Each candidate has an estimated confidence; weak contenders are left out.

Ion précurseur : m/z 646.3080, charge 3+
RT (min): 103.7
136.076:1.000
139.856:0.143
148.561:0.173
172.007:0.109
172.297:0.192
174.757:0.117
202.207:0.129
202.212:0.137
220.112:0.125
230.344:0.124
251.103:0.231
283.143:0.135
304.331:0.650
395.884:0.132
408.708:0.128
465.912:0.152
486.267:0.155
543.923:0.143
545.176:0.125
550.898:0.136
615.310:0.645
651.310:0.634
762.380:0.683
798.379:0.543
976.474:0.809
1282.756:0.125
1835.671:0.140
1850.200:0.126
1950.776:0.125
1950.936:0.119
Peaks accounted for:
651.310: y6
798.379: y7
486.267: b4
615.310: b5
762.380: b6
976.474: b8
136.076: immonium Y
Potential peptides:
1. SRLEEFVDYFFNAGDK	probable
Modified residues: none; Formula: C89H125N21O28; Calculated monoisotopic mass: 1935.9003 Da; Bonds covered: 6 of 15; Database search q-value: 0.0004; Observed mass: 1935.902 Da; Order not fixed by the main ion series: S1-E4, V7-D8, F11-K16

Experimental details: Enzymatic digestion was performed using trypsin. The instrument used was Q Exactive.